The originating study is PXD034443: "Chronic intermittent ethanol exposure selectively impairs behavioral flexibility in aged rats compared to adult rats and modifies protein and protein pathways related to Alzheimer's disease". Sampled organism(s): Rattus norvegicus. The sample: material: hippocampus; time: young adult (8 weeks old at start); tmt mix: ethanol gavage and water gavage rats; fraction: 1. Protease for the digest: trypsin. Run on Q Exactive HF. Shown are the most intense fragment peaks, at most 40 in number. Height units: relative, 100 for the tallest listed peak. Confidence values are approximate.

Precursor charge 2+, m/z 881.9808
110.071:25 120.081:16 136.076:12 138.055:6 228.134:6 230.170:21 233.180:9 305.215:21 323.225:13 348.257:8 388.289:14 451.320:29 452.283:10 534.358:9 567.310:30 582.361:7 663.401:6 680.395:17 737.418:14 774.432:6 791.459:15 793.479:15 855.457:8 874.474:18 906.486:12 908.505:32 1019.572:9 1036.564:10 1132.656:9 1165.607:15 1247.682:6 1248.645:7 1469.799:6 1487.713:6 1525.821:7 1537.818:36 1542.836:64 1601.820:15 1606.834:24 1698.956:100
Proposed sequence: [TMTpro]-FDILDQEM[Oxidation]K[TMTpro], 99%
Calculated monoisotopic mass: 1761.9468 Da; Precursor error: +0.1 ppm; Matched intensity: 40%; Bond coverage: 8 of 8; Measured neutral mass: 1761.947 Da
Labelled peaks: 120.08 imm F; 305.22 cleaved tag; 451.32 y1; 452.28 b1; 534.36 y2-CH4SO; 567.31 b2; 663.40 y3-CH4SO; 680.40 b3; 791.46 y4-CH4SO; 793.48 b4; 855.46 y4; 906.49 y5-CH4SO; 908.51 b5; 1019.57 y6-CH4SO; 1036.56 b6; 1132.66 y7-CH4SO; 1165.61 b7; 1247.68 y8-CH4SO; 1248.65 b8-CH4SO